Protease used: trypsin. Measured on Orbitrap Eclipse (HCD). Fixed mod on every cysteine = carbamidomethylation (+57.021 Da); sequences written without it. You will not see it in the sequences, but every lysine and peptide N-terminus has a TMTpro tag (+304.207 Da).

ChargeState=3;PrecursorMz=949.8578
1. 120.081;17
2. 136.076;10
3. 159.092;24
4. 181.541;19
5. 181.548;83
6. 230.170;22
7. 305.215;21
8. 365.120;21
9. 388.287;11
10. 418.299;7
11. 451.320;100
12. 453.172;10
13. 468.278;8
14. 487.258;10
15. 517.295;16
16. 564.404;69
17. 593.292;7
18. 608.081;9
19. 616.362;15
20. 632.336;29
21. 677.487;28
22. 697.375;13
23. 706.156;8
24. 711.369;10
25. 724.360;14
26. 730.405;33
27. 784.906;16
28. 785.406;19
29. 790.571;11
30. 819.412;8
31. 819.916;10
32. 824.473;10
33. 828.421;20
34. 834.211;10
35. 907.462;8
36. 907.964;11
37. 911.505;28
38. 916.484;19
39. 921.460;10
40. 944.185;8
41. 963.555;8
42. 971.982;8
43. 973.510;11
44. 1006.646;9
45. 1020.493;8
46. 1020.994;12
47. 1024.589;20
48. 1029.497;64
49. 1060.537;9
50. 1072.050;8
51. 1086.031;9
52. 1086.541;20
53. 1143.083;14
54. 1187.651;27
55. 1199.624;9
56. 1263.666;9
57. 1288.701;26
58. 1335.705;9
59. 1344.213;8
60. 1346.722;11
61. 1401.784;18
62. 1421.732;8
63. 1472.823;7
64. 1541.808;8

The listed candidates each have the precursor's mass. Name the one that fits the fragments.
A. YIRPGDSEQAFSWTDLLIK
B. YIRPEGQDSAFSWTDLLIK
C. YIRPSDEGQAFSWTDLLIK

B, i.e. YIRPEGQDSAFSWTDLLIK.

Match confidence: 99%
Peak assignments: Imm-F = 120.081, Imm-Y = 136.076, Imm-W = 159.092, whole tag = 305.215, y1 = 451.320, b1 = 468.278, y2 = 564.404, b8++ = 632.336, y3 = 677.487, b10++ = 711.369, b11++ = 784.906, b11++ M+1 = 785.406, y4 = 790.571, b12-H2O++ = 819.412, b12-H2O++ M+1 = 819.916, b12++ = 828.421, b13++ = 921.460, p-NH3+++ = 944.185, b5 = 963.555, b14++ = 971.982, y6 = 1006.646, b15-H2O++ = 1020.493, b15-H2O++ M+1 = 1020.994, b15++ = 1029.497, b16++ = 1086.031, b16++ M+1 = 1086.541, b8 = 1263.666, b10 = 1421.732